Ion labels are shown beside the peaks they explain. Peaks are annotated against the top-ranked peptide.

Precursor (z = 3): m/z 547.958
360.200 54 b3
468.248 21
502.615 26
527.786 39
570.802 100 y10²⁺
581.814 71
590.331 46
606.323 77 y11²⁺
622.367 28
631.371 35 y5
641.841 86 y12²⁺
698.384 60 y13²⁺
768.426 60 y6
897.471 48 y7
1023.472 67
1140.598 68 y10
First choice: M(+15.99)VLAASGVEHEELLK
Match confidence: highly likely
Modifications: oxidation on M1 | Molecular formula: C71H120N18O24S | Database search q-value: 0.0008 | Order not fixed by the main ion series: M1-V2, S6-V8, E11-K15

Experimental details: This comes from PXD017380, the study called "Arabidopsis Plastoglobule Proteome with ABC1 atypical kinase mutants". Sample organism: Arabidopsis thaliana. Recorded for this sample: strain: Col-0; time: 2.5 weeks growth; medium: soil, 16 hour photoperiod. Digestion: trypsin. Measured on Q Exactive.